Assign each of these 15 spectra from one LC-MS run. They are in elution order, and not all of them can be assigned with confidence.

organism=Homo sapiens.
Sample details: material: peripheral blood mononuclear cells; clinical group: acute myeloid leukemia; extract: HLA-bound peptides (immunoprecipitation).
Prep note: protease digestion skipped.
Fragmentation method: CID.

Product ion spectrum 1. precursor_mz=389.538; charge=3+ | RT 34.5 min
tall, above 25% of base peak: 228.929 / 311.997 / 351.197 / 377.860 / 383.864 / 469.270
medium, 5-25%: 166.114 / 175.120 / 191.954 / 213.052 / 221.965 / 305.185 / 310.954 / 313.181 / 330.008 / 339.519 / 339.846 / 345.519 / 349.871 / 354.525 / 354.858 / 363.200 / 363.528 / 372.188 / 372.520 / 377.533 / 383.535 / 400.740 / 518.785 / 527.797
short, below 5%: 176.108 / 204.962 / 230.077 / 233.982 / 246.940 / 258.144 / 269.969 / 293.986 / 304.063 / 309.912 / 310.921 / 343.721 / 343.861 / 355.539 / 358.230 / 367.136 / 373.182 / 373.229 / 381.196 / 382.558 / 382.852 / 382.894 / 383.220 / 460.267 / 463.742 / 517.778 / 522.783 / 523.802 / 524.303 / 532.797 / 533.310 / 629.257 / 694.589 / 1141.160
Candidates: {"DNHNLIERR": "firm, 99%"}
Marked peaks: prec-NH3^3 383.864, y7^2 469.270, y8^3 351.197, prec-H2O^3 383.535, y7^3 313.181, y6^2 400.740, y2^2 166.114, y1 175.120, b2-NH3 213.052, y3 460.267, b2 230.077, y8-NH3^2 517.778, b3 367.136, y5^2 343.721

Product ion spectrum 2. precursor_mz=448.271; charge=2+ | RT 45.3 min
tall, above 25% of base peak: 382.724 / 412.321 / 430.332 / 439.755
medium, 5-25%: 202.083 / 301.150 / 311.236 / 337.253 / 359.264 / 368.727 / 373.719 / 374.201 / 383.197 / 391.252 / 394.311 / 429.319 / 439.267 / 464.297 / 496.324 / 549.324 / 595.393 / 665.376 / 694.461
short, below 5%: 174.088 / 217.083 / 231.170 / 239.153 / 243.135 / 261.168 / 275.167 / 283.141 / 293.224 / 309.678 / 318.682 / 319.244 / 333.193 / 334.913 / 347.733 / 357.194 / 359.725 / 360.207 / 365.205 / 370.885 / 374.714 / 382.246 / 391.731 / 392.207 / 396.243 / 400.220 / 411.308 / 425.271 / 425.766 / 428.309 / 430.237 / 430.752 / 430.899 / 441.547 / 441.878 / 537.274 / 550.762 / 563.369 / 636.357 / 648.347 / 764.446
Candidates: {"NSVVHKVL": "firm, 99%"}
Marked peaks: prec-NH3^2 439.755, b7^2 382.724, prec-H2O^2 439.267, y5 595.393, b4-NH3 383.197, b3 301.150, y4 496.324, b7-H2O^2 373.719, b6 665.376, y7^2 391.252, b2 202.083, y3 359.264, y6 694.461, internal-VVHK 464.297, y6^2 347.733, b3-H2O 283.141, y2 231.170, b5 537.274, b4 400.220, a2 174.088, b7 764.446, b6^2 333.193, b6-NH3 648.347, y7-H2O^2 382.246

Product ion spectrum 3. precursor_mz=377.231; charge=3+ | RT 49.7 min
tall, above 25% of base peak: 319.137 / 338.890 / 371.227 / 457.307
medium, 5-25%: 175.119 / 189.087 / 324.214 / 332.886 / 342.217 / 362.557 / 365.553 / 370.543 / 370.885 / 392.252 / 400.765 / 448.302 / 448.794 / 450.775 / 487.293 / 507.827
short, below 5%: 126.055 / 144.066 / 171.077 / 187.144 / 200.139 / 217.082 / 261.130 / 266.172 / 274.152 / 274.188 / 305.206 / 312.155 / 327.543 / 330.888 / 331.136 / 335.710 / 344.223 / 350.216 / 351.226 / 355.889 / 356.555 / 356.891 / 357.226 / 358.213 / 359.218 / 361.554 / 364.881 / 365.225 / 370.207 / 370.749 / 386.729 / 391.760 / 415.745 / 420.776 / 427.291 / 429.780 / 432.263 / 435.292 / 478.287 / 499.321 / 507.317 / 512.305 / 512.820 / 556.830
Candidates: {"DTILRVTRR": "firm, 99%"}
Marked peaks: y8^3 338.890, y7^2 457.307, prec-H2O^3 371.227, y6^2 400.765, y6-NH3^2 392.252, y7-NH3^2 448.794, a2 189.087, y7-H2O^2 448.302, y1 175.119, y8^2 507.827, internal-RVT 357.226, y6-H2O^2 391.760, b8^2 478.287, b2 217.082, y7^3 305.206, y8-NH3^2 499.321, b3-H2O 312.155, y5-NH3^2 335.710, y5^2 344.223, y4^2 266.172

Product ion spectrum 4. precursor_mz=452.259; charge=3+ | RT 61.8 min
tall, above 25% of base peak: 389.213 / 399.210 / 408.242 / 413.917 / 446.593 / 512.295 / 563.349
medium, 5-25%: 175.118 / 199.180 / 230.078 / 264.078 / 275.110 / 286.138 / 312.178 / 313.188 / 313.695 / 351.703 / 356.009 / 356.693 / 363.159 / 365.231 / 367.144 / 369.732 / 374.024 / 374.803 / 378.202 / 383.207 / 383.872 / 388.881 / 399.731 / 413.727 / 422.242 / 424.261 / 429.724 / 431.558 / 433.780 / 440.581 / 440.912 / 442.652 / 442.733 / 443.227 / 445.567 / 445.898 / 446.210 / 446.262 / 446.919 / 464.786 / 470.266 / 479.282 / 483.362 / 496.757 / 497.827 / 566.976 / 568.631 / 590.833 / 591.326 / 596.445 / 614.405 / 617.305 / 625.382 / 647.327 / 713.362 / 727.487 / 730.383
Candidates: {"DNMKKIILSHR": "firm, 99%"}
Marked peaks: y4 512.295, y3 399.210, y10^3 413.917, y9^2 563.349, prec-H2O^3 446.262, b7^2 422.242, y8^2 497.827, y5 625.382, b10^2 590.833, b2 230.078, y6^2 369.732, b7-NH3^2 413.727, b6 730.383, y1 175.118, y7^2 433.780, b5 617.305, y2 312.178, b6-NH3 713.362, y5^2 313.188, internal-KKII 483.362, b6-H2O^2 356.693, b8-NH3^2 470.266

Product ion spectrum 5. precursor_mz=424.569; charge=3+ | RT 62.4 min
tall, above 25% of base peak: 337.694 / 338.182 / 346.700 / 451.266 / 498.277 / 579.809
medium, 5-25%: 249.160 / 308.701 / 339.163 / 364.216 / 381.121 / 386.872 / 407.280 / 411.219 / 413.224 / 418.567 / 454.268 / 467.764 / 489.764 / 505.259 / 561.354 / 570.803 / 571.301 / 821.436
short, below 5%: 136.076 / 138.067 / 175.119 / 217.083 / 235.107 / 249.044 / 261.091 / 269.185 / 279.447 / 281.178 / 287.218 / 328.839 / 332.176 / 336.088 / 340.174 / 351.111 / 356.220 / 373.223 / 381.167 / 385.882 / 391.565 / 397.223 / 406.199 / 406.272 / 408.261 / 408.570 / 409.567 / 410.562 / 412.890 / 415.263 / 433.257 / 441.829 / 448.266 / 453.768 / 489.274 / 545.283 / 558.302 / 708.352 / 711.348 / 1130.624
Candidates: {"LYRKMEIYR": "firm, 99%"}
Marked peaks: y8^2 579.809, y3 451.266, b5^2 346.700, y7^2 498.277, b5-H2O^2 337.694, y2 338.182, prec-H2O^3 418.567, y8-NH3^2 571.301, b6^2 411.219, b4 561.354, a2 249.160, y8^3 386.872, y7-NH3^2 489.764, y8-H2O^2 570.803, b6 821.436, b7^2 467.764, internal-YRK 448.266, y1 175.119, immonium Y 136.076, y5 711.348, internal-EIY 406.199, y7-H2O^2 489.274, b3 433.257, internal-RKME 545.283, b4^2 281.178, internal-ME 261.091

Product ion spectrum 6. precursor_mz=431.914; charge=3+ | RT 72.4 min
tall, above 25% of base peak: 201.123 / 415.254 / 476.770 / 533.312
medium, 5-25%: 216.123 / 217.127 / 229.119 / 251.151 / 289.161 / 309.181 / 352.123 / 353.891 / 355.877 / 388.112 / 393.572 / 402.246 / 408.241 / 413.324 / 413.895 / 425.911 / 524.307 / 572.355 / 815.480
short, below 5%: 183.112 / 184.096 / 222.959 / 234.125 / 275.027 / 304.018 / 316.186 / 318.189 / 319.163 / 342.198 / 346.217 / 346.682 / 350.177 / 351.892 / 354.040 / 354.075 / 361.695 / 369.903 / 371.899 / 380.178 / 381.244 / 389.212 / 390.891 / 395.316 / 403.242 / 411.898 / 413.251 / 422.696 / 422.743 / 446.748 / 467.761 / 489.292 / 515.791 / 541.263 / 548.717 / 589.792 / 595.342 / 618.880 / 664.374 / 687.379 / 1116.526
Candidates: {"DILHKDGIINR": "firm, 99%"}
Marked peaks: y9^2 533.312, y8^2 476.770, a2 201.123, y3 402.246, y9^3 355.877, y10^3 393.572, b2 229.119, prec-H2O^3 425.911, y7^2 408.241, y9-H2O^2 524.307, y7 815.480, y5 572.355, y2 289.161, internal-LH 251.151, y6 687.379, b8^2 446.748, b6^2 361.695, y8-H2O^2 467.761, b3 342.198

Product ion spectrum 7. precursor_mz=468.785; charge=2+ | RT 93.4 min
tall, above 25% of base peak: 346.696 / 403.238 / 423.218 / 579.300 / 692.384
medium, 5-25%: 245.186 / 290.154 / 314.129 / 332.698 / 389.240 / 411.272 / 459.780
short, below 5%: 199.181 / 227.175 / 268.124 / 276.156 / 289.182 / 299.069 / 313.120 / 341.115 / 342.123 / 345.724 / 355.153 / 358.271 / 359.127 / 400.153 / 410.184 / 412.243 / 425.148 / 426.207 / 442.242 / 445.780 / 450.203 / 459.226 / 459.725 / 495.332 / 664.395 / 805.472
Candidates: {"DRVAHILL": "firm, 99%"}
Marked peaks: b7^2 403.238, b6^2 346.696, b5 579.300, b6 692.384, b5^2 290.154, y2 245.186, y7^2 411.272, prec-H2O^2 459.780, y2-H2O 227.175, b4 442.242, y4 495.332, y3 358.271, b7 805.472

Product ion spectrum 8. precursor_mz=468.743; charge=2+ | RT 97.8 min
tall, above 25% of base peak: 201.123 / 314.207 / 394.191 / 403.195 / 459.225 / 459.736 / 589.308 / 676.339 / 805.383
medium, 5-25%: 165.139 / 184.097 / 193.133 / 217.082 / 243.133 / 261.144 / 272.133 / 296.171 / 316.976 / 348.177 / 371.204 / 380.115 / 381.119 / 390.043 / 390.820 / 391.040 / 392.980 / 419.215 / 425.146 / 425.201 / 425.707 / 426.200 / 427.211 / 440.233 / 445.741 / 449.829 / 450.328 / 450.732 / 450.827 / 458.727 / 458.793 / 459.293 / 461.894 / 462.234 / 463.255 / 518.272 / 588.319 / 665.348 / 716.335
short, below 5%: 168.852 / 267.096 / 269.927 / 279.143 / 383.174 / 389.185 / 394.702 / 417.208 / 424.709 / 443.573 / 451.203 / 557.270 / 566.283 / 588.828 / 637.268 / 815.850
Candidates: {"DRVFASEL": "firm, 99%"}
Marked peaks: b7 805.383, prec-H2O^2 459.736, b7-H2O^2 394.191, b5 589.308, b7^2 403.195, b6 676.339, b4 518.272, y4 419.215, y3 348.177, y2-H2O 243.133, b3 371.204, y6 665.348, internal-SE 217.082, y2 261.144, b2 272.133, y5 566.283

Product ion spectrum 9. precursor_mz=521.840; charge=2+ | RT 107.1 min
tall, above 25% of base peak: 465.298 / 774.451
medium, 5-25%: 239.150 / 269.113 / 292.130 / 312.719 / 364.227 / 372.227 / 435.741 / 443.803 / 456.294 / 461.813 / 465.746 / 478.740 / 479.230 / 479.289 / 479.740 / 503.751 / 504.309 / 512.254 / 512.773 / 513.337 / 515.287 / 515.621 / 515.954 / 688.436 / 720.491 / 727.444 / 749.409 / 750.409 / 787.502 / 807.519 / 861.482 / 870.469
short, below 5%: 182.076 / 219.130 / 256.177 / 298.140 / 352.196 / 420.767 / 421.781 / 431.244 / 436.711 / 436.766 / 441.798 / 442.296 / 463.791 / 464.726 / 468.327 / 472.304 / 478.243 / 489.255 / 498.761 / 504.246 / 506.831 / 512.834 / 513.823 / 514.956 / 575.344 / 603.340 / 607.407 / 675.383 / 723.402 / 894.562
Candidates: {"VRVIRLSSL": "good, 90%"}
Marked peaks: y7 787.502, b7-NH3 807.519, b2-NH3 239.150, b5^2 312.719, y6 688.436, b8^2 456.294, b6-NH3 720.491, prec-H2O^2 M+1 513.337, prec-H2O^2 512.834, b5-NH3 607.407, b2 256.177, b8-NH3 894.562, y5 575.344, y2 219.130, y8-NH3^2 463.791, b4 468.327, y8^2 472.304
Likely also present: ATFNKLVSY, charge 2, m/z 521.78; its peaks: y2 269.113, b6 675.383, y6 723.402, b7 774.451, b8 861.482, y7 870.469

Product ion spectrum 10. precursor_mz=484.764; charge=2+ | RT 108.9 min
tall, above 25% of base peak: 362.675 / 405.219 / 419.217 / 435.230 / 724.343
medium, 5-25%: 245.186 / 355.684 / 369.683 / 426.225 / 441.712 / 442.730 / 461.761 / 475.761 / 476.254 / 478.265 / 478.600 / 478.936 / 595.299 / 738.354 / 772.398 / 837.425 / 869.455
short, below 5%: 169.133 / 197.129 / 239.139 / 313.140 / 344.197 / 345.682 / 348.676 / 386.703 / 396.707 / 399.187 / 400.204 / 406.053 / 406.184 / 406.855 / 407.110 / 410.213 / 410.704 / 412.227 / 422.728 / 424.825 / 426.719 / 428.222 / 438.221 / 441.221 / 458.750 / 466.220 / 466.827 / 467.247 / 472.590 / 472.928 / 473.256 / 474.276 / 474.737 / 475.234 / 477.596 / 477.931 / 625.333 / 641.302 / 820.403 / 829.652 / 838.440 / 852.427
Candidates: {"VPFNHEIL": "firm, 99%"}
Marked peaks: b7^2 419.217, y7^2 435.230, b6^2 362.675, b6 724.343, b7 837.425, y6 772.398, prec-NH3^2 476.254, prec-H2O^2 475.761, y7 869.455, internal-PFNHEI 738.354, y2 245.186, y7-H2O^2 426.225, b5 595.299, y7-NH3^2 426.719, b2 197.129, y6^2 386.703, b7-NH3^2 410.704, a2 169.133, y5 625.333, b7-NH3 820.403, b3 344.197, b7-H2O^2 410.213, y7-NH3 852.427

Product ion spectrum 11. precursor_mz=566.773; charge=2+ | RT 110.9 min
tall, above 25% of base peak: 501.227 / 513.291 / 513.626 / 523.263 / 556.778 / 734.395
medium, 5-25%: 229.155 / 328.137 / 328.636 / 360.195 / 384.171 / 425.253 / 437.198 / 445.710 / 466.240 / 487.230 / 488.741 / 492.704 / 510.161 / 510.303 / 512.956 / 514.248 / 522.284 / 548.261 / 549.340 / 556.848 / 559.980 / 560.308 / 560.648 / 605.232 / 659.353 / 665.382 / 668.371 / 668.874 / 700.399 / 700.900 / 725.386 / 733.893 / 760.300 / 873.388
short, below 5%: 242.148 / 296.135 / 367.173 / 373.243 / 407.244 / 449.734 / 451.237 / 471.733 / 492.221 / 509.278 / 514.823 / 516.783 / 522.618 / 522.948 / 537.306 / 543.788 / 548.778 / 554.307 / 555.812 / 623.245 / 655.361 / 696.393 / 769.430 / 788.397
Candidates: {"DREMNNLQL": "tentative, 60%"}
Marked peaks: b8^2 501.227, b6 760.300, b7 873.388, b7^2 437.198, y3 373.243, b8-H2O^2 492.221, y2-H2O 242.148

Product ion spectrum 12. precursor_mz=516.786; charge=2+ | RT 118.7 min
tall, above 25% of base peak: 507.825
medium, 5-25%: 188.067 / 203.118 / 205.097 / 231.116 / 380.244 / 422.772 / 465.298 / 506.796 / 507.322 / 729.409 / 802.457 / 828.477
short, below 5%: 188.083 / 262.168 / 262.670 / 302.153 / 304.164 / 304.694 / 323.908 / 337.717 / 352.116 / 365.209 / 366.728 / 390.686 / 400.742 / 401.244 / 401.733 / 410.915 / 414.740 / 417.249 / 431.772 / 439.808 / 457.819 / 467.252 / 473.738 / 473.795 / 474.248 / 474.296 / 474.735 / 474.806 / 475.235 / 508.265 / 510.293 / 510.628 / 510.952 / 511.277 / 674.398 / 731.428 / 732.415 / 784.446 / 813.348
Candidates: {"RVAM(+15.99)AALVW": "firm, 99%"}
Marked peaks: b8 828.477, y1 205.097, b7 729.409, y2 304.164, b4 474.248, b8^2 414.740, b7^2 365.209, y3 417.249

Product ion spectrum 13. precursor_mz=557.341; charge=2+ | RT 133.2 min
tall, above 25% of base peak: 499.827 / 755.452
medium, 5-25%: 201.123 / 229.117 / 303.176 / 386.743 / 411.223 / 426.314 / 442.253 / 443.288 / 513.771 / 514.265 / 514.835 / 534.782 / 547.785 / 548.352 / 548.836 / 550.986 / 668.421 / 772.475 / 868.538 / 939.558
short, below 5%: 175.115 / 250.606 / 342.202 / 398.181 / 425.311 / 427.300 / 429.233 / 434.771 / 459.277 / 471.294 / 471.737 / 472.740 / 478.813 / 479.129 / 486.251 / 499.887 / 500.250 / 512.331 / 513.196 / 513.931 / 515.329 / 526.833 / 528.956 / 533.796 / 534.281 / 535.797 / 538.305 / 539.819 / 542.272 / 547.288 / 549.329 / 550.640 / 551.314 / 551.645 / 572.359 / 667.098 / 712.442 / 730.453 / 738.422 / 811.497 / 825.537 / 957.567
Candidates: {"DLISLIRQR": "firm, 99%"}
Marked peaks: y8^2 499.827, y6-NH3 755.452, a2 201.123, y7^2 443.288, y5-NH3 668.421, b8 939.558, y3-NH3 442.253, y6^2 386.743, b2 229.117, b4-H2O 411.223, y6 772.475, y2 303.176, y7-NH3 868.538, b7 811.497, y3 459.277, y7-NH3^2 434.771, b3 342.202, b4 429.233, y4 572.359

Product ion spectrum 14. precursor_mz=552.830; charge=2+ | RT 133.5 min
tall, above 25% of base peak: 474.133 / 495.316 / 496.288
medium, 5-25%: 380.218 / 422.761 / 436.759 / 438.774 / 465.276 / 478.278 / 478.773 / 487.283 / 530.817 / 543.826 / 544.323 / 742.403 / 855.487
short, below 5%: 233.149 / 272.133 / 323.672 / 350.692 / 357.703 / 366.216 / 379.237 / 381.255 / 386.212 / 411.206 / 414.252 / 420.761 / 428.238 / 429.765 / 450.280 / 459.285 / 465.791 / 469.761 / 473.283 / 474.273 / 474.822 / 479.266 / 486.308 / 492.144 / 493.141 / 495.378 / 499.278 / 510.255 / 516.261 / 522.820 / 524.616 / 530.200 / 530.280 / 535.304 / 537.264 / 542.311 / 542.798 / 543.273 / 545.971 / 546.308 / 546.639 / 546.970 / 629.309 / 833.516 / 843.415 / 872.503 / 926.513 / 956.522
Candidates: {"DRRAFIITI": "tentative, 50%", "DRRAFIITL": "tentative, 50%"}
Marked peaks for the first candidate: y8^2 495.316, b7^2 436.759, prec-NH3^2 544.323, b8^2 487.283, prec-H2O^2 543.826, b6-NH3 742.403, b7-NH3 855.487, b6^2 380.218, b8-H2O^2 478.278, b8-NH3^2 478.773, y2 233.149, b5-NH3 629.309, b3 428.238, b5^2 323.672, b8-NH3 956.522, b2 272.133, b7 872.503, y7 833.516, y8-H2O^2 486.308, b3-NH3 411.206, b4 499.278

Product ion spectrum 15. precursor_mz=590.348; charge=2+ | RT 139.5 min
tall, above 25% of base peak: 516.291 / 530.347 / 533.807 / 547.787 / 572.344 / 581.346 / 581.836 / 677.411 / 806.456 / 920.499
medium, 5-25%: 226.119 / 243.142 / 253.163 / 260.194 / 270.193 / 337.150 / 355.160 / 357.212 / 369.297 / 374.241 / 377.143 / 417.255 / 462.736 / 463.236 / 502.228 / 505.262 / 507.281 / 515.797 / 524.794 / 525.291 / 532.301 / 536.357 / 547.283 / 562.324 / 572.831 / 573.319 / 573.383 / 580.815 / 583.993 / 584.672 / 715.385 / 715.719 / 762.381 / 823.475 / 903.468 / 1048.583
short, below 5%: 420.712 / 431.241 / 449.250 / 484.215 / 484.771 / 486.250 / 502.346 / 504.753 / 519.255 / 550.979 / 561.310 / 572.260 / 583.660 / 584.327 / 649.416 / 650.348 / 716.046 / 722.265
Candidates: {"LRFLFENKL": "firm, 99%"}
Marked peaks: prec-NH3^2 581.836, b6 806.456, y8^2 533.807, b5 677.411, b7 920.499, b4 530.347, b8-NH3^2 516.291, prec-H2O^2 581.346, b8-H2O^2 515.797, y3 374.241, b2 270.193, y4-H2O^2 243.142, b7-NH3 903.468, b8 1048.583, b2-NH3 253.163, y2 260.194, y8-NH3^2 525.291, b8^2 524.794, b3 417.255, y3-NH3 357.212, internal-FENK 519.255, a5 649.416, y5 650.348, a4 502.346, y4-NH3 486.250